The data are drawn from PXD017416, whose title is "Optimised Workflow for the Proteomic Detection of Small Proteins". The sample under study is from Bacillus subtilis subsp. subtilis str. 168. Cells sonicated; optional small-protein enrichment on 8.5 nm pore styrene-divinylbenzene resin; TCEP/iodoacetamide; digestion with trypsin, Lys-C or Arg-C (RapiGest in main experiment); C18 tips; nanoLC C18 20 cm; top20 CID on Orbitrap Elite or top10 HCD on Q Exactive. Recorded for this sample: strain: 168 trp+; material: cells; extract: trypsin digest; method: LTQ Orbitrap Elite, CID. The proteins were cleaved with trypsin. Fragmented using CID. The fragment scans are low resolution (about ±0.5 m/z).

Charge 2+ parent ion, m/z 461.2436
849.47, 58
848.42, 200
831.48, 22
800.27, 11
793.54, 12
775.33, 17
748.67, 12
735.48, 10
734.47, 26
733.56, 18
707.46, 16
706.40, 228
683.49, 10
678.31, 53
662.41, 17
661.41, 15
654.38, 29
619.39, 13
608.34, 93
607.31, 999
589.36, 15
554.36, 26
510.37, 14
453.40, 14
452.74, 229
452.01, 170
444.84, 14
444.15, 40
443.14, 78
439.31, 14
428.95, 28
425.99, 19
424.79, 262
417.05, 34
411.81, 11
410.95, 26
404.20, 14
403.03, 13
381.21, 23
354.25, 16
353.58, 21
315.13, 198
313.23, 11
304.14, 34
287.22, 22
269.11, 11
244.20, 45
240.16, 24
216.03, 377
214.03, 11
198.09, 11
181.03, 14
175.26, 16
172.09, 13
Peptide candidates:
1. TNVPEHPK - 99%
Modified residues: none; Precursor error: +1.2 ppm; Backbone bonds with an ion: 5 of 7; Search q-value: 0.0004; Species: Bacillus subtilis; Precursor neutral mass: 920.473 Da; Residues the ladder does not order: P4-E5, P7-K8
What each peak is: 607.31 y5 | 216.03 b2 | 706.40 y6 | 315.13 b3 | 452.01 precursor-H2O^2 | 608.34 y5 isotope | 678.31 b6 | 244.20 y2 | 304.14 y5^2 | 410.95 y7^2 | 381.21 y3 | 287.22 a3 | 707.46 y6 isotope